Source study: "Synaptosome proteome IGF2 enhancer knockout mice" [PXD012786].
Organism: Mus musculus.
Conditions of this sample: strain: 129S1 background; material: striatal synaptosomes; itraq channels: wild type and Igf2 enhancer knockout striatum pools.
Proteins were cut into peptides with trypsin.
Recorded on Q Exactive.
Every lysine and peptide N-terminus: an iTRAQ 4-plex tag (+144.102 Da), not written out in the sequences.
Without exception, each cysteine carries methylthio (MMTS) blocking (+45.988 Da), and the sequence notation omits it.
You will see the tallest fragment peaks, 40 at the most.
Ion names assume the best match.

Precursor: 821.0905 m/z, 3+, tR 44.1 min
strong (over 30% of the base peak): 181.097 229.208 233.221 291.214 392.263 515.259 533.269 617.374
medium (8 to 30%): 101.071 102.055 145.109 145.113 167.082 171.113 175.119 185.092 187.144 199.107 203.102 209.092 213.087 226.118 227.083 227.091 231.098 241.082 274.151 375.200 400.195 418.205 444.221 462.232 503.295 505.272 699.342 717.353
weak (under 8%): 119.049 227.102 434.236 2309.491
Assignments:
mz,ion
101.071,Imm-Q
102.055,Imm-E
145.109,intact tag
167.082,int. PS-18
171.113,int. PT-28
181.097,int. PT-18
185.092,int. PS
199.107,int. PT
203.102,int. TE-28
209.092,int. EP-18
213.087,int. TE-18
226.118,int. PQ
227.102,int. EP
231.098,int. TE
274.151,b1
291.214,y1
375.200,b2
392.263,y2
434.236,a3
444.221,b3-18
462.232,b3
503.295,y3-17
505.272,a4
515.259,b4-18
533.269,b4
617.374,y4
699.342,b6-18
717.353,b6
Rank 1: ETSAPSVQEPTLTETEPQTK
Assignment confidence: good, 90%
Chemical formula: C99[13C]6H173N25[15N]2O40
Theoretical neutral mass: 2460.2475 Da
Error: +0.9 ppm
Intensity explained: 67%
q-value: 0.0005
Protein match: Microtubule-associated protein 2 (Map2, P20357)
Residues: 420-439
Species: Mus musculus